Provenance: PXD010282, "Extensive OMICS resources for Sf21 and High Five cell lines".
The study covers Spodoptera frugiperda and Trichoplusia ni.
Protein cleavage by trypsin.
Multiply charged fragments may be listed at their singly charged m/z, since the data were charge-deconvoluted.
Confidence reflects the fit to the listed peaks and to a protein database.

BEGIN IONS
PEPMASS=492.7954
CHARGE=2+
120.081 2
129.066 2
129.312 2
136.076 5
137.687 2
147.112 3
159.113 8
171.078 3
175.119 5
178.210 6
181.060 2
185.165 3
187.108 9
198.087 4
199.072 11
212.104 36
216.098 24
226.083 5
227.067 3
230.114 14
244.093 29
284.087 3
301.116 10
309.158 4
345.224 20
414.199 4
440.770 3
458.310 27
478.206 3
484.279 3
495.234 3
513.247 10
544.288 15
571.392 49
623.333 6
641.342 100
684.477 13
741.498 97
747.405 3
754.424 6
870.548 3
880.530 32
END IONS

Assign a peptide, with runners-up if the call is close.
#1 NEGLLLGIR (0.99)

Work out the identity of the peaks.
175.119 -> y(1) | 216.098 -> a(2) | 226.083 -> b(2)-H2O | 227.067 -> b(2)-NH3 | 244.093 -> b(2) | 284.087 -> b(3)-NH3 | 301.116 -> b(3) | 345.224 -> y(3) | 414.199 -> b(4) | 458.310 -> y(4) | 484.279 -> precursor-NH3^2+ | 571.392 -> y(5) | 684.477 -> y(6) | 741.498 -> y(7) | 870.548 -> y(8)